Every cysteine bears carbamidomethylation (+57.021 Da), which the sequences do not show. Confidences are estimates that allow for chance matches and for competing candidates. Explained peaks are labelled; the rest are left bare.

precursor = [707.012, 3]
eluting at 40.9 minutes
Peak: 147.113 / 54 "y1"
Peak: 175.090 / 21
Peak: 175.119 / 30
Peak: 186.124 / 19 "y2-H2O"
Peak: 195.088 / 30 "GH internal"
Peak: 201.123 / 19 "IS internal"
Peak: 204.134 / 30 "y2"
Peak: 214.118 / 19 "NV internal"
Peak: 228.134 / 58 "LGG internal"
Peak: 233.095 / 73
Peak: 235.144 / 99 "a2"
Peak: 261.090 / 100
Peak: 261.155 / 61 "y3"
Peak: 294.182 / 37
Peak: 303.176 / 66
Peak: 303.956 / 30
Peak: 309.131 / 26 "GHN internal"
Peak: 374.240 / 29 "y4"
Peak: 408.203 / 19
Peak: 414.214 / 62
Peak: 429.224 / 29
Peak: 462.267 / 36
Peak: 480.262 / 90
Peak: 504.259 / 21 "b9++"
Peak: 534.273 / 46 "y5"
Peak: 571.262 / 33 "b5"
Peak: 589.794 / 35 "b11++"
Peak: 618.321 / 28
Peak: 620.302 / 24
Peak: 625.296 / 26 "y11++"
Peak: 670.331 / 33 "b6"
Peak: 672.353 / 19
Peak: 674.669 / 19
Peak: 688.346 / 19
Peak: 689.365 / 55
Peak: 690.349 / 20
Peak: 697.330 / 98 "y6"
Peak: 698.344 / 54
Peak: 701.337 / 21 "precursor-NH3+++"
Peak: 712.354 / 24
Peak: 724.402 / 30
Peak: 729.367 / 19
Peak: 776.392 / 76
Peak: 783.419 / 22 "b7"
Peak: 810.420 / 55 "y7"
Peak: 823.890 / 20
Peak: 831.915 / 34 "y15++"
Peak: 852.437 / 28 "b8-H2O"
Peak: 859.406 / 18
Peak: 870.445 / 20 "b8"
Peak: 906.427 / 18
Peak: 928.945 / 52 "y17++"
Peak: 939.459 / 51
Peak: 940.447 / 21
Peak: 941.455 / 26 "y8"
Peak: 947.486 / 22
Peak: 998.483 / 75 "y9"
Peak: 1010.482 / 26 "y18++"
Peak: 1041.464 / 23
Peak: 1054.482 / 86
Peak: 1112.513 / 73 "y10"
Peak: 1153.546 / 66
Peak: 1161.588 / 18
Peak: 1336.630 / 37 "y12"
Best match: VYGHNVISHNGMIYCLGGK 0.99
Elemental formula: C93H143N27O26S2; Theoretical neutral mass: 2118.0139 Da; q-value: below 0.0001; From protein: Kelch-like protein 41 (Klhl41, A2AUC9); Residues: 437-455; Protein's organism: Mus musculus; Precursor neutral mass: 2118.014 Da; Order not shown by the fragments: G3-H4

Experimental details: The sample originates from Mus musculus. Peptides were produced with trypsin as the protease. Which instrument and fragmentation? Q Exactive HF and HCD.